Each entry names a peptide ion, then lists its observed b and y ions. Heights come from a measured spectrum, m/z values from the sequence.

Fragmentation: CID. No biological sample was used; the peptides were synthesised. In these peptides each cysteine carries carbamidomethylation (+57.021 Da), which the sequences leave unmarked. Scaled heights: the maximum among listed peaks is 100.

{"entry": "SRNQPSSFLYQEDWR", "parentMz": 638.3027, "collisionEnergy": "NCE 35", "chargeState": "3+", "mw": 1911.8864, "x": [243.625, 244.140, 292.151, 335.667, 358.183, 361.198, 367.167, 379.183, 448.698, 452.717, 476.225, 486.242, 505.241, 509.259, 578.775, 583.295, 590.791, 605.268, 622.291, 654.820, 670.327, 714.333, 719.341, 733.326, 757.359, 776.855, 778.362, 835.384, 869.895, 896.390, 904.427, 1009.474, 1017.511, 1156.542, 1180.575, 1243.574], "abundance": [1, 1, 3, 2, 7, 24, 5, 2, 34, 15, 21, 11, 10, 100, 6, 2, 69, 46, 11, 34, 5, 10, 32, 48, 7, 39, 10, 3, 16, 66, 11, 9, 23, 2, 5, 3], "label": ["b4++", "b2", "b5++", "b6++", "b3", "y2", "y5++", "b7++", "y6++", "b8++", "y3", "b4", "y7++", "b9++", "y8++", "b5", "b10++", "y4", "y9++", "b11++", "b6", "y11++", "b12++", "y5", "b7", "b13++", "y12++", "y13++", "b14++", "y6", "b8", "y7", "b9", "y8", "b10", "y9"]}

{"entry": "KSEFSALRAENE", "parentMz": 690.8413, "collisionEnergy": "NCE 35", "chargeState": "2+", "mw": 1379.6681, "x": [216.134, 262.103, 345.177, 445.222, 460.253, 462.183, 492.245, 495.772, 560.293, 579.277, 617.315, 618.284, 626.794, 650.314, 731.368, 763.398, 802.405, 889.437, 919.500, 990.537, 1036.506, 1119.579, 1165.548, 1233.622, 1252.580], "abundance": [3, 6, 5, 2, 2, 3, 5, 3, 38, 4, 48, 38, 21, 7, 29, 11, 35, 72, 16, 7, 58, 17, 47, 2, 100], "label": ["b2", "y2", "b3", "y8++", "b8++", "y4", "b4", "b9++", "b10++", "b5", "b11++", "y5", "y11++", "b6", "y6", "b7", "y7", "y8", "b8", "b9", "y9", "b10", "y10", "b11", "y11"]}

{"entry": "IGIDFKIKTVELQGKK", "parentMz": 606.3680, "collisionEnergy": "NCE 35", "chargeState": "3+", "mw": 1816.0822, "x": [284.197, 332.229, 351.711, 399.224, 401.245, 451.769, 458.287, 460.288, 508.811, 515.816, 546.292, 558.345, 572.358, 573.372, 622.866, 636.406, 674.387, 679.408, 702.414, 709.940, 743.437, 767.454, 771.948, 787.471, 801.483, 823.996, 835.996, 852.506, 902.531, 915.566, 1030.625, 1143.710], "abundance": [2, 2, 4, 5, 2, 4, 3, 4, 5, 3, 3, 8, 8, 11, 2, 5, 4, 3, 16, 36, 6, 60, 2, 7, 9, 37, 36, 100, 10, 8, 3, 2], "label": ["b3", "y3", "y6++", "b4", "y7++", "y8++", "b8++", "y4", "b9++", "y9++", "b5", "b10++", "y10++", "y5", "b11++", "y11++", "b6", "b12++", "y6", "y12++", "b13++", "y13++", "b14++", "b7", "y7", "y14++", "b15++", "y15++", "y8", "b8", "y9", "y10"]}

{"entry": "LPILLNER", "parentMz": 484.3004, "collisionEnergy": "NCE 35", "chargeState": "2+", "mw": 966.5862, "x": [175.119, 211.144, 304.162, 324.228, 379.232, 418.204, 427.758, 437.312, 531.289, 550.396, 644.373, 664.439, 757.457, 793.482, 854.509], "abundance": [2, 14, 1, 13, 9, 31, 100, 11, 26, 5, 31, 1, 26, 2, 6], "label": ["y1", "b2", "y2", "b3", "y6++", "y3", "y7++", "b4", "y4", "b5", "y5", "b6", "y6", "b7", "y7"]}

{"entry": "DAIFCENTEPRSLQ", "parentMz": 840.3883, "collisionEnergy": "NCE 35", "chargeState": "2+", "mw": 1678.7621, "x": [300.155, 347.193, 447.224, 503.294, 600.346, 607.254, 617.280, 667.296, 690.814, 710.812, 729.389, 736.297, 747.356, 767.354, 782.875, 830.437, 850.340, 944.480, 951.388, 1073.522, 1080.430, 1233.553, 1333.584, 1380.621, 1420.616, 1533.700], "abundance": [3, 1, 2, 2, 100, 3, 2, 1, 22, 2, 14, 5, 7, 10, 1, 5, 2, 9, 8, 8, 34, 10, 2, 5, 1, 7], "label": ["b3", "y3", "b4", "y4", "y5", "b5", "y10++", "b11++", "y11++", "b12++", "y6", "b6", "y12++", "b13++", "y13++", "y7", "b7", "y8", "b8", "y9", "b9", "y10", "b11", "y11", "b12", "b13"]}

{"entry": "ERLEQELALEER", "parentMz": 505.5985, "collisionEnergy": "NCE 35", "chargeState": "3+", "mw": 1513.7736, "x": [175.119, 273.648, 286.151, 304.162, 309.166, 328.672, 365.708, 393.193, 399.235, 430.230, 433.204, 449.735, 485.254, 494.259, 528.278, 541.796, 546.288, 606.317, 617.325, 656.336, 670.838, 730.409, 785.379, 859.452, 898.463, 969.500], "abundance": [1, 12, 1, 16, 10, 2, 10, 14, 1, 2, 64, 70, 100, 3, 9, 37, 94, 21, 88, 4, 5, 9, 19, 2, 8, 12], "label": ["y1", "y4++", "b2", "y2", "y5++", "b5++", "y6++", "b6++", "b3", "y7++", "y3", "b7++", "b8++", "y8++", "b4", "b9++", "y4", "b10++", "y5", "b5", "b11++", "y6", "b6", "y7", "b7", "b8"]}

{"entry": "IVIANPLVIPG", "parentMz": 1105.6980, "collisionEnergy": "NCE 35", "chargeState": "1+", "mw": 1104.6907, "x": [595.381, 608.377, 721.461, 820.529, 933.613, 1030.666], "abundance": [2, 4, 5, 44, 100, 13], "label": ["y6", "b6", "b7", "b8", "b9", "b10"]}

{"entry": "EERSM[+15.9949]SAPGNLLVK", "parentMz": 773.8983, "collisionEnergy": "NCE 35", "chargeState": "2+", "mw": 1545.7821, "x": [246.181, 259.092, 359.265, 370.737, 406.255, 415.194, 472.349, 481.206, 502.226, 538.227, 566.805, 586.392, 594.769, 643.414, 644.856, 649.261, 651.311, 700.846, 709.377, 736.293, 740.466, 807.330, 811.504, 898.536, 904.383, 961.404, 1045.571, 1075.447, 1132.603, 1188.531, 1301.615, 1400.684, 1417.747], "abundance": [14, 1, 13, 1, 1, 12, 13, 1, 4, 13, 4, 31, 100, 18, 40, 5, 32, 25, 68, 10, 68, 69, 8, 6, 5, 4, 5, 16, 10, 34, 55, 38, 1], "label": ["y2", "b2", "y3", "y7++", "y8++", "b3", "y4", "b9++", "b4", "b10++", "y11++", "y5", "b11++", "y6", "y12++", "b5", "b12++", "b13++", "y13++", "b6", "y7", "b7", "y8", "y9", "b8", "b9", "y10", "b10", "y11", "b11", "b12", "b13", "y13"]}

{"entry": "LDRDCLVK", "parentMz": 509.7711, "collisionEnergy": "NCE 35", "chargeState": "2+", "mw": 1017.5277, "x": [147.113, 229.118, 246.181, 330.642, 359.265, 385.219, 387.184, 395.716, 436.718, 453.229, 500.246, 519.296, 634.323, 660.277, 773.361, 872.429], "abundance": [5, 2, 11, 2, 2, 3, 8, 70, 2, 5, 49, 27, 4, 12, 48, 100], "label": ["y1", "b2", "y2", "b5++", "y3", "b3", "b6++", "y6++", "b7++", "y7++", "b4", "y4", "y5", "b5", "b6", "b7"]}

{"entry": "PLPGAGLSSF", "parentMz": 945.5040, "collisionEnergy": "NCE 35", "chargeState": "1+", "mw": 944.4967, "x": [436.255, 493.277, 606.361, 693.393, 735.367, 780.425, 848.451], "abundance": [2, 1, 7, 4, 100, 5, 2], "label": ["b5", "b6", "b7", "b8", "y8", "b9", "y9"]}

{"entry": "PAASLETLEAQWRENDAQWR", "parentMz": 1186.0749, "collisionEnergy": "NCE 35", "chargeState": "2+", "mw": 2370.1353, "x": [361.198, 440.250, 489.257, 560.294, 569.293, 670.341, 675.321, 730.345, 783.425, 789.364, 794.866, 851.408, 901.932, 906.432, 912.467, 918.406, 941.950, 966.453, 983.504, 1005.979, 1022.995, 1066.511, 1074.508, 1102.030, 1111.563, 1137.549, 1260.587, 1297.642, 1388.645, 1453.743, 1459.682, 1582.786, 1588.725, 1696.829, 1811.856, 1882.893], "abundance": [2, 2, 3, 100, 4, 3, 4, 16, 3, 13, 2, 4, 38, 2, 7, 12, 3, 2, 7, 2, 8, 4, 2, 6, 6, 14, 2, 2, 3, 7, 14, 9, 1, 3, 99, 3], "label": ["y2", "b5", "y3", "y4", "b6", "b7", "y5", "y11++", "b8", "y6", "y12++", "y13++", "y14++", "b16++", "b9", "y7", "b17++", "y15++", "b10", "b18++", "y16++", "y17++", "y8", "y18++", "b11", "y19++", "y9", "b12", "y10", "b13", "y11", "b14", "y12", "b15", "b16", "b17"]}

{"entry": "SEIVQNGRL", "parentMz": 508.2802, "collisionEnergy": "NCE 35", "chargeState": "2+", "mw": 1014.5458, "x": [217.082, 288.203, 294.167, 330.166, 343.701, 345.224, 400.243, 429.234, 442.733, 459.267, 464.764, 557.293, 587.326, 671.336, 686.394, 799.478, 884.458], "abundance": [40, 5, 2, 40, 5, 19, 37, 44, 100, 42, 7, 14, 67, 7, 60, 40, 9], "label": ["b2", "y2", "y5++", "b3", "y6++", "y3", "y7++", "b4", "b8++", "y4", "y8++", "b5", "y5", "b6", "y6", "y7", "b8"]}

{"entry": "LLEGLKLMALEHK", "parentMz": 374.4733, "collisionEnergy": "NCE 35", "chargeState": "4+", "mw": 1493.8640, "x": [142.589, 147.113, 199.783, 227.175, 243.464, 284.172, 299.171, 356.218, 364.692, 380.558, 413.214, 421.234, 423.573, 449.775, 450.260, 461.267, 485.294, 526.298, 570.334, 597.336, 634.855, 654.419], "abundance": [1, 1, 2, 7, 5, 3, 2, 2, 1, 5, 6, 2, 28, 2, 2, 100, 3, 6, 13, 4, 3, 2], "label": ["y2++", "y1", "y5+++", "b2", "y6+++", "y2", "y5++", "b3", "y6++", "y10+++", "y3", "y7++", "y11+++", "b8++", "b12+++", "y12+++", "b9++", "y4", "y10++", "y5", "y11++", "b6"]}